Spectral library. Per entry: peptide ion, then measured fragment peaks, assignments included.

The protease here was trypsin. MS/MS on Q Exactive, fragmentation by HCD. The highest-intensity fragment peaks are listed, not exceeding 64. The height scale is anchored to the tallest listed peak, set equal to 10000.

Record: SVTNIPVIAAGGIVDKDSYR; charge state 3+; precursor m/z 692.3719
BEGIN PEAKS
147.113[845]
157.133[1332] int(IA-CO)
159.113[10000] a2
169.133[6079] int(PV-CO)
172.071[1167]
173.128[847] int(VT-CO)
175.119[1434] y1
183.149[789] int(IP-CO)
185.128[1619] int(IA)
187.107[4949] b2
197.128[8369] int(PV)
198.087[1053] int(TN-H2O)
200.139[1171] int(NI-CO)
201.123[751] int(VT)
211.144[774] int(IP)
215.139[1896]
216.098[8315] int(TN)
228.134[762] int(NI)
235.144[1461]
243.134[1472]
270.144[1294] b3-H2O
284.160[897]
285.155[690]
288.155[1259] b3
292.092[858]
310.212[4229] int(IPV)
329.181[1483] int(TNI)
339.202[1071]
348.191[1006]
353.254[742]
381.249[2583] int(PVIA)
384.187[2284] b4-H2O
402.197[1860] b4
425.213[3091] y3
435.201[999]
452.286[1096] int(PVIAA)
498.256[801] y8^2
514.280[1388]
515.282[2002] b5
540.241[819] y4
566.329[692]
572.260[1012]
590.801[1332] y11^2
626.319[1846] y12^2
668.335[3181] y5
682.860[3313] y13^2
732.395[915] y14^2
780.921[8384] y15^2
783.362[1802] y6
814.383[740]
817.413[739]
818.414[792]
867.482[1930]
871.408[828]
882.429[2576] y7
1027.552[2285]
1052.535[2004] y9
1070.539[1202]
1098.527[1127]
1109.557[6235] y10
1180.594[5483] y11
1251.631[6240] y12
1364.716[3154] y13
1560.835[1703] y15
END PEAKS
Chance of being right: 0.90

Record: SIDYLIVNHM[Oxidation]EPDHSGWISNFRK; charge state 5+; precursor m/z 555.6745
BEGIN PEAKS
199.180[1510]
200.139[491]
201.123[2278] b2
213.160[737]
227.175[1065]
229.118[528]
233.092[454]
235.144[397]
240.134[331]
248.160[598]
249.160[1323]
251.103[10000]
258.145[1019]
263.139[362]
276.155[547]
277.155[588]
279.097[3970]
285.155[383]
286.140[1500]
316.150[917] b3
361.244[704]
377.202[419]
392.181[1362] int(IDY)
450.246[2186]
460.313[609]
523.263[496]
547.308[660]
547.792[387] y9^2
564.325[506] y4
598.295[354]
616.320[865] y10^2
619.622[464] y15^3
623.377[1140]
632.325[2295]
651.357[2493] y5
652.297[366]
657.637[623] y16^3
669.330[558]
673.423[387]
684.986[494]
690.658[783] y17^3
707.019[372]
707.354[531]
710.371[1427]
722.357[735] y12^2
722.444[432]
722.682[385]
728.353[1010] y18^3
744.716[340]
745.048[519]
745.410[574]
760.374[326]
764.442[1299] y6
766.048[666] y19^3
823.456[1523]
828.401[357] y14-CH4SO^2
860.397[457] y14^2
899.484[953]
928.928[331] y15^2
950.522[507] y7
985.951[351] y16^2
1007.542[1458] y8
1035.985[340]
1094.574[1227] y9
END PEAKS
Chance of being right: 0.99

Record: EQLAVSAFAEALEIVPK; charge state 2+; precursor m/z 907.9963
BEGIN PEAKS
129.066[2305]
129.102[2260] y1-H2O
130.086[924] y1-NH3
136.076[2408]
147.076[1309]
147.113[1968] y1
159.092[1075]
169.097[1288]
171.113[861] int(AV)
175.119[916]
185.128[1405] int(LA)
196.144[1207]
197.128[3174] int(VP)
199.180[1063]
201.123[881]
204.134[1487]
212.103[1208]
213.087[1646]
214.155[4324] int(QL-CO)
215.139[1356] int(LE-CO)
224.139[1820]
227.175[1028]
228.134[880]
230.113[1008] a2
240.098[5708] b2-H2O
241.082[1377] b2-NH3
242.150[4858] int(QL)
243.134[974] int(LE)
244.165[5615] y2
258.108[7168] b2
268.165[1072]
305.181[2081]
312.155[991]
325.187[2776]
337.223[1692]
338.207[1558]
341.182[964]
343.234[1580] y3
353.182[10000] b3-H2O
355.233[5337]
371.192[3738] b3
424.219[4402] b4-H2O
442.230[2390] b4
452.250[1304]
523.287[867] b5-H2O
559.250[980]
577.261[1157]
615.313[1278]
661.322[1051]
690.346[1126]
732.354[1133]
762.381[1595]
819.387[2084]
918.456[1053]
932.470[1396]
969.565[1009] y9
1116.631[1536] y10
1130.588[2944]
1187.669[1096] y11
1274.699[4265] y12
1346.663[1418]
1347.667[1492]
1373.767[1432] y13
1444.800[1042] y14
END PEAKS
Chance of being right: 0.99